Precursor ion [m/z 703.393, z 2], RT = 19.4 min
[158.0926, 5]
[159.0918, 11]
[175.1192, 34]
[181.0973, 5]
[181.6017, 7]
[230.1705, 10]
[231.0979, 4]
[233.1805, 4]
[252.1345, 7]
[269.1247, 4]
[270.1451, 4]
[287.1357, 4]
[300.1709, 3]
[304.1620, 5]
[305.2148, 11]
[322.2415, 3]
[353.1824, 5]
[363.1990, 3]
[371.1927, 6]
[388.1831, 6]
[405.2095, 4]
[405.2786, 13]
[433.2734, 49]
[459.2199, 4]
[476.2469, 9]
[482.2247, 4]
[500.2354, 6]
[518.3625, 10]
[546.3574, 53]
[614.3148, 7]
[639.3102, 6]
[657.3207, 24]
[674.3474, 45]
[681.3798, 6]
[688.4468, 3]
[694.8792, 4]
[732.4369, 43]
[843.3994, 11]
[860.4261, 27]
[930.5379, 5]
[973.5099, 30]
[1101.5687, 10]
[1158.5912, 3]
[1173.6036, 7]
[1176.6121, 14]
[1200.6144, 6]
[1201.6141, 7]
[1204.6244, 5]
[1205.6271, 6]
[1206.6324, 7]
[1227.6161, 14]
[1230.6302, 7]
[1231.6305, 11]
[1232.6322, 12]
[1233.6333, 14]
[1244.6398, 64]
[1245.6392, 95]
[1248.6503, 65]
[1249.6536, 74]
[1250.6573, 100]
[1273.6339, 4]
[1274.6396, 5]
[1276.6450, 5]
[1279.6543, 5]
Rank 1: (tmtpro)-QLWPTATER (99%)
Modifications: a TMTpro tag on the N-terminus
Theoretical neutral mass: 1404.7686 Da
Explained intensity: 41%
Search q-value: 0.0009
Observed mass: 1404.771 Da
Residues the ladder does not order: P4-T5
Annotated peaks:
- 158.09: y_1-NH3
- 159.09: imm. W
- 175.12: y_1
- 252.13: internal PTA-H2O
- 270.15: internal PTA
- 287.14: y_2-NH3
- 304.16: y_2
- 305.21: intact tag
- 371.19: internal PTAT
- 388.18: y_3-NH3
- 405.21: y_3
- 405.28: a_1
- 433.27: b_1
- 459.22: y_4-NH3
- 476.25: y_4
- 500.24: internal PTATE
- 518.36: a_2
- 546.36: b_2
- 657.32: y_6-NH3
- 674.35: y_6
- 694.88: p-NH3^2
- 732.44: b_3
- 843.40: y_7-NH3
- 860.43: y_7
- 930.54: b_5
- 973.51: y_8

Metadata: Taxon: Mus musculus. Conditions of this sample: multiplex: pooled TMTpro-16plex channels of mixed experimental conditions. Protease for the digest: trypsin. The mass spectrometer used was Orbitrap Eclipse, with HCD as the fragmentation method.